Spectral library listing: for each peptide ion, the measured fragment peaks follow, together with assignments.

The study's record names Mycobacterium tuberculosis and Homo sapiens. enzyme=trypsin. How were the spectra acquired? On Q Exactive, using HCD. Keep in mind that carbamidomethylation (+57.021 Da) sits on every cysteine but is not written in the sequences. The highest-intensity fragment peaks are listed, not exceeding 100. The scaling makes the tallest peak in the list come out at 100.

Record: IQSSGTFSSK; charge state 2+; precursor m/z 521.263
108.5307:12
110.0714:15
120.0806:30 (imm F)
125.6412:19
125.6493:16
129.0653:15
129.1020:93 (y1-H2O+)
130.0860:16 (y1-NH3+)
131.1175:100
136.0757:25
147.1125:50 (y1+)
155.0808:16
157.0601:14
157.1598:12
165.5340:13
166.4485:12
171.0545:18
175.1182:58
188.0796:12
225.1227:25 (b2-NH3+)
234.1439:25 (y2+)
279.1325:53
287.1335:14
321.1767:57 (y3+)
329.1292:14
337.8986:14
443.1919:25
444.1762:16
446.7131:14
462.1967:15
468.2442:46 (y4+)
470.2703:29
502.5701:18
570.3344:56
571.3272:28
626.3069:17 (y6+)
697.3265:16
713.3415:24 (y7+)
768.1415:13
800.3724:67 (y8+)
937.9512:14
Probability correct: 99%

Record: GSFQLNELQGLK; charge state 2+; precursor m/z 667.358
101.0712:13 (imm Q)
103.0544:2
110.0712:8
115.0866:4
116.0707:2
120.0807:100 (imm F)
125.6124:2
126.0546:7
129.1021:21 (y1-H2O+)
130.0861:9 (y1-NH3+)
133.0429:5
136.0756:19
143.0812:2
143.1179:6
145.0966:2
147.1125:22 (y1+)
155.0813:8
155.1174:2
158.0920:2
159.0911:13
165.1019:13
167.0547:2
171.0762:2
171.1123:6
173.0920:2
173.1281:16
175.1191:11
181.1331:4
183.1488:5
186.0875:2
189.0864:2
197.1282:5
200.1387:5
201.1233:16
207.1123:6
214.1551:2
215.1383:2
217.0813:2
225.1227:2
226.0805:2
226.1179:2
228.1337:4
233.1640:6
235.1078:8
242.1486:5
244.0922:5
244.1644:9
247.1068:2
256.1078:2
258.1438:2
266.1495:2
268.1646:2
269.1246:2
272.1582:9
274.1188:17 (b3-H2O+)
276.1329:15
292.1293:2 (b3+)
299.1716:5 (int. LQG)
309.1548:5
312.6485:2
317.2171:15 (y3+)
318.1428:4
339.1653:2 (int. LNE-H2O)
356.1922:2 (int. QLN)
357.1746:9 (int. LNE)
359.0271:8
402.1750:2 (b4-H2O+)
427.2630:5 (y4-H2O+)
428.2518:7 (y4-NH3+)
433.6941:4
445.2785:8 (y4+)
458.2483:5
468.2076:5
487.7689:2
502.4844:2
512.7914:5 (y9-H2O++)
558.3587:9 (y5+)
566.3043:5
624.2796:2
626.3482:2
652.2862:2
687.3979:6 (y6+)
690.3334:2
756.4432:5
801.4478:20 (y7+)
802.4352:6
866.3839:7
867.3655:2
877.4709:2
912.5335:5
914.5292:19 (y8+)
923.4274:2
974.5214:5
983.5782:4
1021.4783:2
1025.5471:9 (y9-NH3+)
1042.5811:2 (y9+)
1054.6038:4
1097.5427:2
1251.6815:5
Probability correct: 99%